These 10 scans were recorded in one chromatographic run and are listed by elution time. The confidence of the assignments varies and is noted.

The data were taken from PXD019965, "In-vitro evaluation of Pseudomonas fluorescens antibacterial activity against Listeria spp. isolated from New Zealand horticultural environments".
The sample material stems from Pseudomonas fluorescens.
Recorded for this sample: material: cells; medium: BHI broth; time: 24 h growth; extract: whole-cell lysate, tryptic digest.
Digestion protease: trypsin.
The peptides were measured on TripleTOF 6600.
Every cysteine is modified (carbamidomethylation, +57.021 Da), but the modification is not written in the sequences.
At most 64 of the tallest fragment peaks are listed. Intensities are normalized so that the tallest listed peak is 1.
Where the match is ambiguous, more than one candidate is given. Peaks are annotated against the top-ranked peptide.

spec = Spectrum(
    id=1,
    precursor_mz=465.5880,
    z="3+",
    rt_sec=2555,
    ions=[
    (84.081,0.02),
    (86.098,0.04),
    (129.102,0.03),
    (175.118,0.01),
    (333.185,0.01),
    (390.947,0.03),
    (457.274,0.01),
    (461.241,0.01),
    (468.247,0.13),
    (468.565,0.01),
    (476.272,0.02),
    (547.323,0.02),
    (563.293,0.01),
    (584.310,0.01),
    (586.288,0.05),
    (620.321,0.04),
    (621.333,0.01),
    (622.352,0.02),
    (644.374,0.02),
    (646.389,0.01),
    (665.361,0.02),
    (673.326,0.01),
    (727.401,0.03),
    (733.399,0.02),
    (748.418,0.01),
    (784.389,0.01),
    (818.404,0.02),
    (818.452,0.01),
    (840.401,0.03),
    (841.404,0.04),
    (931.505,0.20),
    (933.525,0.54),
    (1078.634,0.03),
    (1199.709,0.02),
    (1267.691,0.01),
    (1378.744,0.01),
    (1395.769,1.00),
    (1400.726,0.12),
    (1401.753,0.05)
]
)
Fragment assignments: 175.118 y1; 476.272 y4; 563.293 y5; 620.321 y6; 840.401 y8; 84.081 Imm-K-NH3; 86.098 Imm-L/I
Hits: {"KANLKGYGSGMLR": "90%"}

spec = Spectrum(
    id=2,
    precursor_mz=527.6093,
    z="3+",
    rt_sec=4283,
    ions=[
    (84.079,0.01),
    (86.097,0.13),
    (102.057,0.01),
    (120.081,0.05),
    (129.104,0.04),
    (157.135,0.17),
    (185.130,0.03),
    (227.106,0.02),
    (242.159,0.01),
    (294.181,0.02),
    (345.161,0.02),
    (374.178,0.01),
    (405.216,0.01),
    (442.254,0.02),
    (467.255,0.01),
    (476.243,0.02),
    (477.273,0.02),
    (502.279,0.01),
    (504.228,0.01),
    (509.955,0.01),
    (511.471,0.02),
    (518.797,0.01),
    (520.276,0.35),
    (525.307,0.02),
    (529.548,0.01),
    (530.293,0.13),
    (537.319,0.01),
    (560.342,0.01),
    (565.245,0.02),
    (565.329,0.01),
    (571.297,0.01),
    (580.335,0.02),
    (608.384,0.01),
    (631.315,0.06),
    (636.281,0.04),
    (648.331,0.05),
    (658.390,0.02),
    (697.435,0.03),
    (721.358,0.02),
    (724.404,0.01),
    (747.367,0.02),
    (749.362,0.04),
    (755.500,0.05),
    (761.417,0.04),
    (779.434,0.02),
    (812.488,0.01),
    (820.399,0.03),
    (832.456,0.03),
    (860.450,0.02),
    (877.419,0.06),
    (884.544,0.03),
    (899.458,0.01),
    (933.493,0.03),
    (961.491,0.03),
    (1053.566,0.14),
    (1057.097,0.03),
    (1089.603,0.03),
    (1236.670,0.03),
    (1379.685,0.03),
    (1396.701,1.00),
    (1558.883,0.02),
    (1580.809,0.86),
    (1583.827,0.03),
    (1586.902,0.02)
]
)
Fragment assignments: 294.181 y2; 520.276 y4; 648.331 y5; 761.417 y6; 832.456 y7; 961.491 y8; 1089.603 y9; 1236.670 y10; 1396.701 y11; 185.130 b2; 345.161 b3; 749.362 b6; 820.399 b7; 933.493 b8; 467.255 b8++; 129.104 y1-H2O; 405.216 y3-H2O; 631.315 y5-NH3; 1379.685 y11-NH3; 571.297 b10-NH3++; 157.135 a2; 1580.809 precursor; 565.245 internal CFKE; 86.097 Imm-L/I; 120.081 Imm-F
Hits: {"AICFKEALQPEFK": "99%"}

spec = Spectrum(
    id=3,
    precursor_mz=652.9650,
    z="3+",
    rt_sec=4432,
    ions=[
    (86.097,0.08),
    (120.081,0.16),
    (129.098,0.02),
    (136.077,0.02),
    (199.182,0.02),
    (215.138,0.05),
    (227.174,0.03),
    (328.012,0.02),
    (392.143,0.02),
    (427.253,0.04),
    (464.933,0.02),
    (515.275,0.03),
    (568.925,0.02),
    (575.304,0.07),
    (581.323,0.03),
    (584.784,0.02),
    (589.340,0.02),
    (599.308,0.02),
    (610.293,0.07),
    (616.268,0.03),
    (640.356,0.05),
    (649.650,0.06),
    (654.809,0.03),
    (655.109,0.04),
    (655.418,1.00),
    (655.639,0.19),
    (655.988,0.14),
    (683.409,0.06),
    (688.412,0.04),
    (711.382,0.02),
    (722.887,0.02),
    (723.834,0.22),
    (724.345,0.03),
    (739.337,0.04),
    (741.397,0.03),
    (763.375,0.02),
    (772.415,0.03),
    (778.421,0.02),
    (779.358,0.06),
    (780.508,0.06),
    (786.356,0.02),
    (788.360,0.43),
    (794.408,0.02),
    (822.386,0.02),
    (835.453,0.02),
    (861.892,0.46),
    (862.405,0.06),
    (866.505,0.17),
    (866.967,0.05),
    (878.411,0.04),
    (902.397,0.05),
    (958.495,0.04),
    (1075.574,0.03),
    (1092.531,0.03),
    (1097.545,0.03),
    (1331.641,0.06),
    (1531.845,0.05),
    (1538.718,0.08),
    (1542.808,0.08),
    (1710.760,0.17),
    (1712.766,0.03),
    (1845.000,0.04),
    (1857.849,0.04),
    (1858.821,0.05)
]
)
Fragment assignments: 610.293 y5; 739.337 y6; 902.397 y7; 1538.718 y12; 1710.760 y14; 1857.849 y15; 120.081 Imm-F; 136.077 Imm-Y
Hits: {"VFGDERGFFYESYNAR": "90%"}

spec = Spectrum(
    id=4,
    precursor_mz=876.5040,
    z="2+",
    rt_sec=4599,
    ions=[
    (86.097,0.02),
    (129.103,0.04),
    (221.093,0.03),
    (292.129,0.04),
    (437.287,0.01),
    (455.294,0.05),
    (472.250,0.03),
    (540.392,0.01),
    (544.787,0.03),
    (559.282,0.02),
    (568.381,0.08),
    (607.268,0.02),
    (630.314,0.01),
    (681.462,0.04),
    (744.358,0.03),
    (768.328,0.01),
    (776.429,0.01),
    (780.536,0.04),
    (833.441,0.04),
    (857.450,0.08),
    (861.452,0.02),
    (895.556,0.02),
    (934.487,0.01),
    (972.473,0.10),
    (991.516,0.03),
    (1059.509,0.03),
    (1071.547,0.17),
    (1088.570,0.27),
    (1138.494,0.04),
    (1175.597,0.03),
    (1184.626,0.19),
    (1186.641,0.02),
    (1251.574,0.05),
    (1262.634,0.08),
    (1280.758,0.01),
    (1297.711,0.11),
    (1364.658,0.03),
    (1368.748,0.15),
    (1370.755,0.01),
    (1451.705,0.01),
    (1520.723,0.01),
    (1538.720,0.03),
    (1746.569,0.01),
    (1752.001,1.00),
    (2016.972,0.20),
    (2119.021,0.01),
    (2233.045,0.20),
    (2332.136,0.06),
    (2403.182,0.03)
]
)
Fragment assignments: 472.250 y4; 559.282 y5; 630.314 y6; 744.358 y7; 857.450 y8; 972.473 y9; 1071.547 y10; 1184.626 y11; 1297.711 y12; 1368.748 y13; 455.294 b5; 568.381 b6; 681.462 b7; 780.536 b8; 895.556 b9; 1280.758 b13; 437.287 b5-H2O; 1752.001 precursor; 86.097 Imm-L/I
Hits: {"AALKAIIVDLNASPEAR": "99%"}

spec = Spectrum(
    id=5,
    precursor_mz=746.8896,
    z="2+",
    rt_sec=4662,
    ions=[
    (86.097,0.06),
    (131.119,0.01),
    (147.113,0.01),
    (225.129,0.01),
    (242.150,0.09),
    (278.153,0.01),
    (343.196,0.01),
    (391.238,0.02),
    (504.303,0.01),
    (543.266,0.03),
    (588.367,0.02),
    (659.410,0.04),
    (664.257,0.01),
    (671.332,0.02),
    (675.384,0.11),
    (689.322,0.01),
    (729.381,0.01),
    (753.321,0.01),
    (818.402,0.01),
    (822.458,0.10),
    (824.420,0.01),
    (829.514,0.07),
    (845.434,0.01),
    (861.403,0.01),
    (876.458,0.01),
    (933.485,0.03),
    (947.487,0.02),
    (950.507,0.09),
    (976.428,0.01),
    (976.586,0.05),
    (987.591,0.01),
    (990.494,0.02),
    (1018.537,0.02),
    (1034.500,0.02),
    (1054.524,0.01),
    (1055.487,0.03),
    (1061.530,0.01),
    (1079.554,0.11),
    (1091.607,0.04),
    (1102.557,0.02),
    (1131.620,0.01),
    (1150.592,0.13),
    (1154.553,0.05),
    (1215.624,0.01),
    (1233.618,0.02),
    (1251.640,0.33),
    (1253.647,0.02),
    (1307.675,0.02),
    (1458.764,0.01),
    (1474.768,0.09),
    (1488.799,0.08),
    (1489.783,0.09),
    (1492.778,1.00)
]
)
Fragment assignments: 147.113 y1; 588.367 y6; 659.410 y7; 829.514 y9; 976.586 y10; 1091.607 y11; 1307.675 y13; 664.257 b6; 976.428 b10; 86.097 Imm-L/I
Hits: {"ANDTDFGLAAGLVTK": "50%", "ANDTDFGLAAGVITK": "20%", "ANDTDFGLAAGIVTK": "20%"}
Likely co-fragmented peptide: LQTAEQFGNILMK [z=2] - 242.150 b2; 278.153 y2; 343.196 b3; 391.238 y3; 671.332 b6; 675.384 y6; 818.402 b7; 822.458 y7; 950.507 y8; 1079.554 y9; 1102.557 b10; 1150.592 y10; 1251.640 y11

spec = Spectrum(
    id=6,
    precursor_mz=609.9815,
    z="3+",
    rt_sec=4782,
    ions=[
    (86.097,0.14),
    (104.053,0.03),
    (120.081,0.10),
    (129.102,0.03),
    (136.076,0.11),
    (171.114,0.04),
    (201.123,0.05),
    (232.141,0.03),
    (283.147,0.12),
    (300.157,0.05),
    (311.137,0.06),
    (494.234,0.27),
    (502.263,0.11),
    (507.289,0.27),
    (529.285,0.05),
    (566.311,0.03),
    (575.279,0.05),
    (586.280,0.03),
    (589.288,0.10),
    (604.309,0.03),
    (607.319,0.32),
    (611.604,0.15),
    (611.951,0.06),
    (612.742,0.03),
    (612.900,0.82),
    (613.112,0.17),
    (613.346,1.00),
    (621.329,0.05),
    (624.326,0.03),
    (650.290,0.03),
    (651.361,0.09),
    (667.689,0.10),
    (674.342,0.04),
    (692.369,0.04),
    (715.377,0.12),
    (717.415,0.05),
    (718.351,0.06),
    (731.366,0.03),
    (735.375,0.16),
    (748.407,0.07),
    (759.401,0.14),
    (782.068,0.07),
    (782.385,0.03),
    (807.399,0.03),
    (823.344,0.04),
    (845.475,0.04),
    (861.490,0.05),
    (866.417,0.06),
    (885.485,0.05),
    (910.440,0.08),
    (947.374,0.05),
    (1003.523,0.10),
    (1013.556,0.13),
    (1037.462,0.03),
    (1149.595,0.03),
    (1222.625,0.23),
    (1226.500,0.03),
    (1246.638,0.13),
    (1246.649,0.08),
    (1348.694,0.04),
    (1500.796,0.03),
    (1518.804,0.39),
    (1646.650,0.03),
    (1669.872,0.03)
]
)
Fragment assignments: 589.288 y5; 1149.595 y10; 1246.649 y11; 674.342 y12++; 759.401 y14++; 311.137 b2; 1500.796 y14-NH3; 1222.625 b11-NH3; 283.147 a2; 604.309 precursor-NH3+++; 86.097 Imm-L/I; 104.053 Imm-M; 120.081 Imm-F; 136.076 Imm-Y
Hits: {"FYGLTPTSMKLEGLDR": "90%"}

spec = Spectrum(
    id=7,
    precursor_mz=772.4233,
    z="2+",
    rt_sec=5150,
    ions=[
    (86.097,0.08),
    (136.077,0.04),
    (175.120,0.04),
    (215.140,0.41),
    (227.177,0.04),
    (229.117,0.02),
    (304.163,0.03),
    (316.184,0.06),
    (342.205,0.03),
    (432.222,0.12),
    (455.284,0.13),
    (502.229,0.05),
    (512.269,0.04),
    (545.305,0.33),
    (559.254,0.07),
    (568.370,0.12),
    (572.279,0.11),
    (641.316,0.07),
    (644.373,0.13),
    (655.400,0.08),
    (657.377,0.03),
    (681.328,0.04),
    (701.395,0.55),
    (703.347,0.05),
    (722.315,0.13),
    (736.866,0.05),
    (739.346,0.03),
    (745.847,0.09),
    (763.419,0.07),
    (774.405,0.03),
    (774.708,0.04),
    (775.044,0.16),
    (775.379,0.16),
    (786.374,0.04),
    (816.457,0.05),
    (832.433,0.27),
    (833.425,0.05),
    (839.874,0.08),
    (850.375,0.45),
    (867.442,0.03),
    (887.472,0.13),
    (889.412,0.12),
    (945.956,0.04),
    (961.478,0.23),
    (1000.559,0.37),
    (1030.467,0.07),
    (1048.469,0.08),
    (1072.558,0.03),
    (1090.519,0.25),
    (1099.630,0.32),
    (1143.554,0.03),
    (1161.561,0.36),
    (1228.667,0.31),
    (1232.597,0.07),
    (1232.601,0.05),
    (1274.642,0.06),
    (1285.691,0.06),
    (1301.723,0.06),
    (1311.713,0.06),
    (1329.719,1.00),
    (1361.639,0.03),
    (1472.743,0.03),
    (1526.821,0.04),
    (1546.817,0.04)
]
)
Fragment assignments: 215.140 y2; 316.184 y3; 657.377 y6; 703.347 b6; 887.472 b8; 1000.559 b9; 1099.630 b10; 1228.667 b11; 1329.719 b12; 1311.713 b12-H2O; 1301.723 a12; 763.419 precursor-H2O++; 342.205 internal LVE; 455.284 internal LLVE; 86.097 Imm-L/I
Hits: {"GFQRVDALLVETPV": "90%"}

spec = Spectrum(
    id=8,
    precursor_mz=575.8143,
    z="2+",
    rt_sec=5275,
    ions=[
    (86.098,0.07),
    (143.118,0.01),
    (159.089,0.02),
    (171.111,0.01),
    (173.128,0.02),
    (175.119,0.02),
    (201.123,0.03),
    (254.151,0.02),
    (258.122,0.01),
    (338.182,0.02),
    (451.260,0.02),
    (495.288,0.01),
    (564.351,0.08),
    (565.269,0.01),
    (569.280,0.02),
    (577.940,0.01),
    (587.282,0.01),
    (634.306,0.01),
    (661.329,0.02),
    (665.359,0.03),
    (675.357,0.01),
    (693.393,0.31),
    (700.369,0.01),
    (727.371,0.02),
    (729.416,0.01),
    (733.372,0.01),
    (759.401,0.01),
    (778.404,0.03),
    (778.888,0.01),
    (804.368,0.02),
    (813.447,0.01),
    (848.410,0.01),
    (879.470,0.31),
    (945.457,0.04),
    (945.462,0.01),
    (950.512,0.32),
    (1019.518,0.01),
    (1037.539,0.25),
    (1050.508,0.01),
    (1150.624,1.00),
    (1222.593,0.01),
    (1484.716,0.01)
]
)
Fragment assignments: 175.119 y1; 338.182 y2; 564.351 y4; 693.393 y5; 879.470 y6; 950.512 y7; 1037.539 y8; 201.123 b2; 587.282 b5; 700.369 b6; 813.447 b7; 254.151 b3-H2O; 173.128 a2; 1150.624 precursor; 258.122 internal AW; 86.098 Imm-L/I; 159.089 Imm-W
Hits: {"LSAWELLYR": "99%"}

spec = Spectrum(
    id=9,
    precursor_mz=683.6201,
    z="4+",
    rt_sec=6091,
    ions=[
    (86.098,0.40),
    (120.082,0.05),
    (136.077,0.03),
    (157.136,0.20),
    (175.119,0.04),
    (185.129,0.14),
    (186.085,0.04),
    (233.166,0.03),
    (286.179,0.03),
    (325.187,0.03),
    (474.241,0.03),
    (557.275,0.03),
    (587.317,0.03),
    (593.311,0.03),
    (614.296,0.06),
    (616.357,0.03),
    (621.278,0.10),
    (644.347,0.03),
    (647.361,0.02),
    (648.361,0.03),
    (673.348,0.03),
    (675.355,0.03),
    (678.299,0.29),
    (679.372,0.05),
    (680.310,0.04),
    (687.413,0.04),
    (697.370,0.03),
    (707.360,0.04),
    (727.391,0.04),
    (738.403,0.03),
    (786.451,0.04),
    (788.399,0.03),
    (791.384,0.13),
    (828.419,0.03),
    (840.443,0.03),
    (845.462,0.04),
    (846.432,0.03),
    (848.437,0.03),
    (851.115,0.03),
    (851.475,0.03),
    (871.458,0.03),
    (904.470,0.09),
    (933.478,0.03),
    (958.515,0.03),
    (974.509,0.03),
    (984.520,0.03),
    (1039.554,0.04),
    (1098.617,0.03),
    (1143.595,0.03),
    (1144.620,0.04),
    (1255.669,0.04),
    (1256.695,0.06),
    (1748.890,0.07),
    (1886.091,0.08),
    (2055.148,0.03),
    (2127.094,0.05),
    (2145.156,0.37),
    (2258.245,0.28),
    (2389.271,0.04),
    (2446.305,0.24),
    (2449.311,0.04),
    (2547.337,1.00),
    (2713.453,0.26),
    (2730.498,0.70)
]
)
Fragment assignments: 175.119 y1; 1886.091 y16; 2145.156 y19; 2258.245 y20; 2389.271 y21; 2446.305 y22; 2547.337 y23; 185.129 b2; 286.179 b3; 474.241 b5; 587.317 b6; 644.347 b7; 1098.617 b21++; 675.355 y5-NH3; 974.509 y8-NH3; 1144.620 y10-NH3; 1256.695 y11-H2O; 2127.094 y19-H2O; 325.187 b4-H2O; 157.136 a2; 616.357 a7; 679.372 precursor-NH3++++; 86.098 Imm-L/I; 120.082 Imm-F
Hits: {"ALTGMLGSDVRENILGIAEVRDVFR": "90%"}

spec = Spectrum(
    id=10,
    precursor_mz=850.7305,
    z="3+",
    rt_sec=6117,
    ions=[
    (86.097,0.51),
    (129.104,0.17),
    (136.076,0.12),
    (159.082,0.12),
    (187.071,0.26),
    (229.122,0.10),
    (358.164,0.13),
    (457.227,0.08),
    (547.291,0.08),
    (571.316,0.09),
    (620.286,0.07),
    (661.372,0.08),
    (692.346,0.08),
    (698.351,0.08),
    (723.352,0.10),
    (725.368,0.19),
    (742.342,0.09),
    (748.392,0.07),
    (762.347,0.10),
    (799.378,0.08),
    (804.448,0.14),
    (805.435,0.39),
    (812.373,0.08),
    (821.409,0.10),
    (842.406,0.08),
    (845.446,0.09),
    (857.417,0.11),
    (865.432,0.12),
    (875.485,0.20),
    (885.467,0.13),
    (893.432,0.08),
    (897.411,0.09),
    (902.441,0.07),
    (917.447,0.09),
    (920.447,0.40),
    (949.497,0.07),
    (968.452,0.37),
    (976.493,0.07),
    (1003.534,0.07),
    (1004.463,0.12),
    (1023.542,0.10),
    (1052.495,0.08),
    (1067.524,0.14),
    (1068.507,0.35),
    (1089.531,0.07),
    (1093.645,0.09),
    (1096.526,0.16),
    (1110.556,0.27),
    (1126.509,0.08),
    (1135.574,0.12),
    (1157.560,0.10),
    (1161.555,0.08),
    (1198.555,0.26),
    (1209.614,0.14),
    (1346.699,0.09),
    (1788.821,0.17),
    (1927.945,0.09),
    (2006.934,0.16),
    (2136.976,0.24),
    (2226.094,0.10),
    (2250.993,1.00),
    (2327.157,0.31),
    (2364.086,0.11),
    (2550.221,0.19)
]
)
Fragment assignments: 661.372 y6; 748.392 y7; 805.435 y8; 920.447 y9; 1067.524 y10; 1198.555 y11; 692.346 y13++; 1788.821 y16; 968.452 y17++; 2006.934 y18; 1068.507 y19++; 2250.993 y20; 2364.086 y21; 187.071 b2; 902.441 y9-H2O; 812.373 y15-H2O++; 358.164 internal LDE; 86.097 Imm-L/I
Hits: {"DALDEAFFEEGKMFDGSSIAGWK": "90%"}